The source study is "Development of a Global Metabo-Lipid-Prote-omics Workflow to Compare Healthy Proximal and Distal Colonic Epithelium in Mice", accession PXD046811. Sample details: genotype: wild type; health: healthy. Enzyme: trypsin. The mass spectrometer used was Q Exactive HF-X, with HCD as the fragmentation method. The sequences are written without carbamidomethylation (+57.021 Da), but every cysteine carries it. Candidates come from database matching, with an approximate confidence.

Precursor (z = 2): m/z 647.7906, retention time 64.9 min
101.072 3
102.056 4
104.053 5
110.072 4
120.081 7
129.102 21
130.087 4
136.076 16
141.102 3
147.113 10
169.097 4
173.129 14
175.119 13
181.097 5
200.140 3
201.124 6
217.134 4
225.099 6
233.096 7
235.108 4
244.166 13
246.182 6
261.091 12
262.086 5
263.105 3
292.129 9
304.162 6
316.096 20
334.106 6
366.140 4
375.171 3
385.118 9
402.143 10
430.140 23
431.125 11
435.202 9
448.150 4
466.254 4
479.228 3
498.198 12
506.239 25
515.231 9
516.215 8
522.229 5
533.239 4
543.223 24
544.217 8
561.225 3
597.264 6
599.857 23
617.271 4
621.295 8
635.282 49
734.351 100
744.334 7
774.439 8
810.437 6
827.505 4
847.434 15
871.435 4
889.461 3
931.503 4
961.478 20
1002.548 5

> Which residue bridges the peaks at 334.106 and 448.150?
The gap equals 114.044 and corresponds to asparagine (N), which has a residue mass of 114.043.

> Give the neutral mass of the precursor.
Subtract 1.00728 from the m/z and multiply the result by 2: 1293.567 Da.

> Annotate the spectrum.
m/z 102.056: a1
m/z 104.053: immonium M
m/z 175.119: y1
m/z 233.096: internal ME-CO
m/z 261.091: internal ME
m/z 262.086: internal M(+15.99)N
m/z 304.162: y2
m/z 316.096: b3-H2O
m/z 334.106: b3
m/z 375.171: internal M(+15.99)NI
m/z 430.140: b4-H2O
m/z 431.125: b4-NH3
m/z 435.202: y3
m/z 448.150: b4
m/z 506.239: y4
m/z 543.223: b5-H2O
m/z 617.271: y5-H2O
m/z 635.282: y5
m/z 734.351: y6
m/z 847.434: y7
m/z 961.478: y8

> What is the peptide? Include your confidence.
EGM(+15.99)NIVEAMER (prob. 99%)

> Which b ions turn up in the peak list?
b3 and b4.